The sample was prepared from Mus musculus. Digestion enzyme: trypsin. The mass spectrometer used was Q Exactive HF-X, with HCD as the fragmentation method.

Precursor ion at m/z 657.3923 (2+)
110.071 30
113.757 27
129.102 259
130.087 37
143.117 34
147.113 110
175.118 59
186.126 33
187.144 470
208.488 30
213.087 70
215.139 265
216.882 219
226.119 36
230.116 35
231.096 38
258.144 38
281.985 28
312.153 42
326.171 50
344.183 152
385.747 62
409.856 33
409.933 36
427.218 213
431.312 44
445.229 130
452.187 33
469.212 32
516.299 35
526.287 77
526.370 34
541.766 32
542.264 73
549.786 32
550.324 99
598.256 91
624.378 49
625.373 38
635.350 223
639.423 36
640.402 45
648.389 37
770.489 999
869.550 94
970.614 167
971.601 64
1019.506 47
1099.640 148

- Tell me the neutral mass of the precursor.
  A neutral mass of 1312.770 Da follows from (m/z − 1.00728) × 2.

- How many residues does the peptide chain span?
  Peptide length = 11 residues.

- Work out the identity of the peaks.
  147.113 y1; 431.312 y3; 770.489 y6; 385.747 y6^2; 869.550 y7; 970.614 y8; 1099.640 y9; 550.324 y9^2; 215.139 b2; 344.183 b3; 445.229 b4; 129.102 y1-H2O; 130.087 y1-NH3; 326.171 b3-H2O; 427.218 b4-H2O; 526.287 b5-H2O; 187.144 a2; 648.389 precursor-H2O^2; 213.087 internal ET-H2O; 231.096 internal ET

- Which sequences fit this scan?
  TLETVPLERKK
Probability: 99%
Competing matches: none